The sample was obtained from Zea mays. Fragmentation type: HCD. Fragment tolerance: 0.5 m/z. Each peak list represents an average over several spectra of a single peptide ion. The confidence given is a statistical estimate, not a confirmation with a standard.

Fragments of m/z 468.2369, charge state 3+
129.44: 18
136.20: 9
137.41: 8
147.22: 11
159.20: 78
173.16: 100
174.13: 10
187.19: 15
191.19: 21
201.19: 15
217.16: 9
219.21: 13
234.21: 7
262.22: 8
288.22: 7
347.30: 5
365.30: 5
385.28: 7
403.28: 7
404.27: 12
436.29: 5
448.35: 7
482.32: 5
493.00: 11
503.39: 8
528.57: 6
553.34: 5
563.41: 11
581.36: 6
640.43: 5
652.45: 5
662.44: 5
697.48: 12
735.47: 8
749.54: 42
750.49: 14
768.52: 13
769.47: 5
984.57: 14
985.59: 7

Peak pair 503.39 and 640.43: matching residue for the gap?
The separation is 137.04, consistent with histidine (H) at residue mass 137.06.

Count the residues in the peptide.
Residues: 14.

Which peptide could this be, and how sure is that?
TVFASEAGHVAADK, probability 0.99

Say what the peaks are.
173.16: a2; 201.19: b2; 984.57: y10; 768.52: y8; 697.48: y7; 404.27: y4; 147.22: y1; 493.00: y10++; 262.22: y2; 503.39: y5; 985.59: y10 iso1; 528.57: y11++; 769.47: y8 iso1; 640.43: y6

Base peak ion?
m/z 173.16 is identified as a2, representing the first 2 residues (TV), charge 1+, minus CO.

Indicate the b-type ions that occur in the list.
b2.

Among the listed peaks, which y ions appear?
y1, y2, y4, y5, y6, y7, y8, y10 and y11.

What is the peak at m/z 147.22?
The peak at m/z 147.22 is assigned to y1, which represents the last residue (K), charge 1+.